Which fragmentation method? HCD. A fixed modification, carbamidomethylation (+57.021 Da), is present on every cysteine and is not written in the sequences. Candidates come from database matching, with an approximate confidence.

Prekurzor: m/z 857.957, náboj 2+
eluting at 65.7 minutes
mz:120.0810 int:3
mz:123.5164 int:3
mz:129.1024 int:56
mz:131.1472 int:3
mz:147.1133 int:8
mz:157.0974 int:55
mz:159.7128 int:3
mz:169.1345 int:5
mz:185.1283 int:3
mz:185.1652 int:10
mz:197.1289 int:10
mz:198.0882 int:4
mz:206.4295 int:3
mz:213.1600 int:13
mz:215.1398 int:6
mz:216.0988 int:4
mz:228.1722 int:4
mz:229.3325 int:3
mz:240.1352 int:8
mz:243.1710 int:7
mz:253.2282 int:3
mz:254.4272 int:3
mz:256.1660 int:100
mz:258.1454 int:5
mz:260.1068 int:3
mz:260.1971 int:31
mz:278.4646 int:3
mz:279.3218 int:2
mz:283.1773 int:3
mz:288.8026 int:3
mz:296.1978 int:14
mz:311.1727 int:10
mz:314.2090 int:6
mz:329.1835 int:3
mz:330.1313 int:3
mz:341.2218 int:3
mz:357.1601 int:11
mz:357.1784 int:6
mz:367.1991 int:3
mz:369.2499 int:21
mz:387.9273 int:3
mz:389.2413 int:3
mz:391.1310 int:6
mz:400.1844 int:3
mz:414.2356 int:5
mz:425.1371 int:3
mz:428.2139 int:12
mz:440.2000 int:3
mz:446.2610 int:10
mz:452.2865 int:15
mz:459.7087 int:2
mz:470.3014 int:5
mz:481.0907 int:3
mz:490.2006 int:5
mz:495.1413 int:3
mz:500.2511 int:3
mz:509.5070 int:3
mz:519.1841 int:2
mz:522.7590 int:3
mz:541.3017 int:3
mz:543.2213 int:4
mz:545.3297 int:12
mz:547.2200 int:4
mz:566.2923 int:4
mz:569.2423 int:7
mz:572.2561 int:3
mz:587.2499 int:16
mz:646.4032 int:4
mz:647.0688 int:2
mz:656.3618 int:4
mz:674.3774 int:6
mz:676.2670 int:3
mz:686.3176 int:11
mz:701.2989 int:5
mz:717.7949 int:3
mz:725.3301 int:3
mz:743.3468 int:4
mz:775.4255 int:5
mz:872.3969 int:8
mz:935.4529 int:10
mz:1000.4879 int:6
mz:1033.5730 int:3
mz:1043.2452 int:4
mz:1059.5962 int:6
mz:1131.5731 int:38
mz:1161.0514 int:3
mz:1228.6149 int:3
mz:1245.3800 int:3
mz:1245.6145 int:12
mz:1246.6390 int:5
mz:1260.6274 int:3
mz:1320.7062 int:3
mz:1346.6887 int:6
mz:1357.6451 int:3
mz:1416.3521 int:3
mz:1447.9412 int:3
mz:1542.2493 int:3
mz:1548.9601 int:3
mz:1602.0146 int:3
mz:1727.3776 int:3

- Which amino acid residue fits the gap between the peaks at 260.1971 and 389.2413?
  They sit 129.0442 apart, and that matches glutamate (E) (residue mass 129.0426).

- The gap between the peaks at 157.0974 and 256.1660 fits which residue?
  Between the peaks lies a gap of 99.0686, matching valine (V), for which the residue mass is 99.0684.

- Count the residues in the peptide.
  15 amino acid residues.

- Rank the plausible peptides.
  [+43.0058]-IVLTNPVCTEVGEKI
Assignment confidence: 0.99

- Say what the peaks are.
  129.1024 (a1), 157.0974 (b1), 169.1345 (int. PV-CO), 185.1652 (int. VL-CO), 197.1289 (int. PV), 198.0882 (int. TN-H2O), 213.1600 (int. VL), 215.1398 (int. LT), 216.0988 (int. TN), 228.1722 (a2), 240.1352 (int. EK-H2O), 243.1710 (y2-NH3), 256.1660 (b2), 258.1454 (int. EK), 260.1068 (int. VC), 260.1971 (y2), 296.1978 (int. VLT-H2O), 311.1727 (int. NPV), 314.2090 (int. VLT), 329.1835 (int. LTN), 357.1601 (int. PVC), 369.2499 (b3), 389.2413 (y3), 391.1310 (int. CTE), 414.2356 (int. VGEK), 446.2610 (y4), 452.2865 (b4-H2O), 470.3014 (b4), 490.2006 (int. VCTE), 545.3297 (y5), 566.2923 (y10^2), 587.2499 (int. PVCTE), 656.3618 (y6-H2O), 674.3774 (y6), 686.3176 (int. PVCTEV), 775.4255 (y7), 935.4529 (y8), 1131.5731 (y10), 1245.6145 (y11)

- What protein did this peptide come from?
  Eukaryotic translation initiation factor 2 subunit 3B (EIF2S3B, Q2VIR3), residues 427 to 441; it is shared, with other genes numbering 1.

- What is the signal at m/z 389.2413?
  The ion y3 accounts for m/z 389.2413: the last 3 residues (EKI), charge 1+.